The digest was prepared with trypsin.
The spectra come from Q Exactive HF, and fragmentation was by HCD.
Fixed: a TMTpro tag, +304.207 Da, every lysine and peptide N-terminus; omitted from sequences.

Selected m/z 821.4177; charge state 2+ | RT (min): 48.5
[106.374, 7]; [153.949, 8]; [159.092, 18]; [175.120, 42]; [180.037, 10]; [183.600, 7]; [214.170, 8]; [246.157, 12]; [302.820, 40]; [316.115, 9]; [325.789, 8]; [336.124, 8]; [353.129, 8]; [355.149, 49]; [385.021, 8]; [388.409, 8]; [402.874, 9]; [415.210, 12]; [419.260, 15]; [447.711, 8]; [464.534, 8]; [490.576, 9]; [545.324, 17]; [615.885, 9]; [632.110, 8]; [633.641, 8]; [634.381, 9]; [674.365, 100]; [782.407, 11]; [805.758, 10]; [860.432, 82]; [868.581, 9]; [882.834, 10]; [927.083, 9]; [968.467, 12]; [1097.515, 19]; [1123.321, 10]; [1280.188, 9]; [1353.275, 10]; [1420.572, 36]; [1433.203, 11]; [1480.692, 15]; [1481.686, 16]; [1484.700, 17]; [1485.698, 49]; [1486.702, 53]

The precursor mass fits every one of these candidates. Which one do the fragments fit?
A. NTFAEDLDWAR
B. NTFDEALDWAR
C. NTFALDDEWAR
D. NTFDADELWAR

The peptide is NTFDADELWAR (D). Ion matches (b and y): 3 for A, 5 for B, 3 for C and 9 for D.

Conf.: 0.99
Explained peaks:
y5 674.365
y7 860.432
y1 175.120
b7 1097.515
W immonium 159.092
y4 545.324
b1 419.260
b6 968.467
y2 246.157
y3-NH3 415.210
b4 782.407
internal ADE 316.115